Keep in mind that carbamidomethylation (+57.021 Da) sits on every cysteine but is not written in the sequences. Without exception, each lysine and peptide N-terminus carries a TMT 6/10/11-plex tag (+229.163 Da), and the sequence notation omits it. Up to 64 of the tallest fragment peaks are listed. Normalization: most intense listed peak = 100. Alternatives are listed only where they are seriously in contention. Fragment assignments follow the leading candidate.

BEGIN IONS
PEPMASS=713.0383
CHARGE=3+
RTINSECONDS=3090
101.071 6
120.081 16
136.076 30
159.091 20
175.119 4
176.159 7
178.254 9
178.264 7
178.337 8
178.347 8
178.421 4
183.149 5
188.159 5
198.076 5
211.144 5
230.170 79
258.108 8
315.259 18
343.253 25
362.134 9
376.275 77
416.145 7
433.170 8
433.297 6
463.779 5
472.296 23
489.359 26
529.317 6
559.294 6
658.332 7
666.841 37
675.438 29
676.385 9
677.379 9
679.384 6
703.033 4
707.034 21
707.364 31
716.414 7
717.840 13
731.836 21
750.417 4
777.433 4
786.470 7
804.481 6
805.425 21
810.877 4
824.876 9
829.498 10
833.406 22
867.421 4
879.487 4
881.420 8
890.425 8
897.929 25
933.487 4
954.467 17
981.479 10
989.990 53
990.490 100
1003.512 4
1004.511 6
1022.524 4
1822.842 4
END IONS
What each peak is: 376.275 y1 +K, 489.359 y2 +L, 675.438 y3 +W, 559.294 y6++ +YQE(na), 666.841 y8++ +QS, 833.406 y11++ +GFE, 897.929 y12++ +E, 343.253 b1 +I, 472.296 b2 +E, 529.317 b3 +G, 676.385 b4 +F, 805.425 b5 +E, 933.487 b6 +Q, 658.332 y8-NH3++, 315.259 a1, 777.433 a5, 707.034 parent-H2O+++, 707.364 parent-NH3+++, 258.108 internal EQ, 101.071 immonium Q, 120.081 immonium F, 136.076 immonium Y, 159.091 immonium W, 230.170 cleaved tag
Putative peptide: IEGFEQSYQEWLK and a sodium ion in place of a proton (+21.982 Da), position not fixed by the fragments
Conf.: 90%
Protein match: DNA-directed RNA polymerase subunit alpha (rpoA, A0A6P1ZEJ3)
Residues: 328-340
Species: Oceanidesulfovibrio marinus

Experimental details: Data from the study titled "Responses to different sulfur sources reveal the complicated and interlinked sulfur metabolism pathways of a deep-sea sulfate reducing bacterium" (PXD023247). The material is from Oceanidesulfovibrio marinus. A sulfate-reducing bacterium isolated from deep-sea cold seep sediment was grown in sulfate-reducing medium with different added sulfur sources (sulfate, thiosulfate, sulfite, sulfide) or incubated in situ at a cold seep versus the laboratory, and its proteome was compared by TMT-labelled quantitative proteomics. The runs are high-pH reverse-phase fractions of a pooled TMT-labelled peptide mixture. Recorded for this sample: run type: fraction series; strain: CS1; material: cells. The peptides result from digestion with trypsin. The peptide ions were fragmented by HCD; the mass spectrometer was Q Exactive Plus.